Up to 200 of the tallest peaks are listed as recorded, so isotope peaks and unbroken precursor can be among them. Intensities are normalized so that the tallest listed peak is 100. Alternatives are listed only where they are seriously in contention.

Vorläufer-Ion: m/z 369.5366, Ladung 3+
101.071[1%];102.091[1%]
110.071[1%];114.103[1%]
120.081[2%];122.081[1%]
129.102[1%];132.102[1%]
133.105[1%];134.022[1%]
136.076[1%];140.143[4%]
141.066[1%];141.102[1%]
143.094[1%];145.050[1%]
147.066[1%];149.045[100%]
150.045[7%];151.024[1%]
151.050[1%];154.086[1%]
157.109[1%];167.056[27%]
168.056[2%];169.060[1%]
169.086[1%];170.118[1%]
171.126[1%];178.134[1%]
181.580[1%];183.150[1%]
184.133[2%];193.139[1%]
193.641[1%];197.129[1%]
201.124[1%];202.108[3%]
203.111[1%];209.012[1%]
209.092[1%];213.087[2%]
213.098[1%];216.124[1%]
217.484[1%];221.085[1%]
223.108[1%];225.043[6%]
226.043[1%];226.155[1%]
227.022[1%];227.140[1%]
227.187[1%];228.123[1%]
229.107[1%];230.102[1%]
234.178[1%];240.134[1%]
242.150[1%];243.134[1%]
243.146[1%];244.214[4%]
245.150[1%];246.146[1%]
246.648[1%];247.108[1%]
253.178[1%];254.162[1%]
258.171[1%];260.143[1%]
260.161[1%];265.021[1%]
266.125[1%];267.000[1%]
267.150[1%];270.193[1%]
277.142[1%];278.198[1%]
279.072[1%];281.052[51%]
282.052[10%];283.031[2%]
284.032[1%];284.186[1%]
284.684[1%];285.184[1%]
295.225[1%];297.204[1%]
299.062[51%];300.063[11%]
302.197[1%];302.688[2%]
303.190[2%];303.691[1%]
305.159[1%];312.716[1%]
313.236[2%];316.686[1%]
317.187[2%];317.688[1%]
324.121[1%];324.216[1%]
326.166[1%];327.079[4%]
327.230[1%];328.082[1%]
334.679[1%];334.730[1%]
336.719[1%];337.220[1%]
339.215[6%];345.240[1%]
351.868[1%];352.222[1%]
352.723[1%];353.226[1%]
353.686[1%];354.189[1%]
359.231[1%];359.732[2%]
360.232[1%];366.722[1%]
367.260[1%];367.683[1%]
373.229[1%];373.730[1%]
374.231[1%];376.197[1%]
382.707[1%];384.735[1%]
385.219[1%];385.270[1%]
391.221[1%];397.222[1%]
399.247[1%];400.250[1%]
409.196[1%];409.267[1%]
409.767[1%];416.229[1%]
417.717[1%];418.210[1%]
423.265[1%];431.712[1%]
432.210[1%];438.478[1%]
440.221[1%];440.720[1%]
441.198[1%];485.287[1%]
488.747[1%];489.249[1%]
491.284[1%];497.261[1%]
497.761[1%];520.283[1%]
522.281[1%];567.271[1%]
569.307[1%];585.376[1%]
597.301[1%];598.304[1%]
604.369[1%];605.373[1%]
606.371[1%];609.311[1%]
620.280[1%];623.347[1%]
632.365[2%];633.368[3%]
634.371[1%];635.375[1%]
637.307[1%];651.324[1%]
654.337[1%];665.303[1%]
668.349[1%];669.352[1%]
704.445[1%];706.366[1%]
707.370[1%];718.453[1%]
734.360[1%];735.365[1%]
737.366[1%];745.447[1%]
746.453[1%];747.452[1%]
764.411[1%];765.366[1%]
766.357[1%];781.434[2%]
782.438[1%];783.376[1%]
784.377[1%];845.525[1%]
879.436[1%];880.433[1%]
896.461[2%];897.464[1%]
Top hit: IPDLDRHQL
Est. probability: 0.90
PTMs: none; Chemical formula: C48H79N15O15; Precursor error: -0.0 ppm; Cleavages seen: 7 of 8; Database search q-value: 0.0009; Protein match: Protein DPCD (DPCD, Q9BVM2); Observed mass: 1105.588 Da
Interpreted peaks: 132.102 (y1), 260.161 (y2), 397.222 (y3), 668.349 (y5), 334.679 (y5++), 781.434 (y6), 391.221 (y6++), 896.461 (y7), 497.261 (y8++), 326.166 (b3), 242.150 (y2-H2O), 243.134 (y2-NH3), 651.324 (y5-NH3), 764.411 (y6-NH3), 382.707 (y6-NH3++), 879.436 (y7-NH3), 440.221 (y7-NH3++), 488.747 (y8-NH3++), 183.150 (a2), 101.071 (immonium Q), 110.071 (immonium H), 133.105 (y1 M+1), 489.249 (y8-NH3++ M+1), 497.761 (y8++ M+1), 669.352 (y5 M+1), 782.438 (y6 M+1), 880.433 (y7-NH3 M+1), 897.464 (y7 M+1)

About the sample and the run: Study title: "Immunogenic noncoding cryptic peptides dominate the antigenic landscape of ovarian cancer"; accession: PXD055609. Species: Homo sapiens. The study asks whether HLA class I presents immunogenic cryptic peptides from noncoding genomic regions in ovarian cancer. HLA-I immunopeptidomics combined with RNA sequencing was applied to five metastatic ovarian tumors, and prioritized cryptic peptides were tested for stimulation of autologous CD8+ T cells. Sample details: clinical group: metastatic ovarian cancer; extract: HLA class I immunopeptidome. No protease was added before measurement. Fragmentation: HCD; instrument: Orbitrap Eclipse.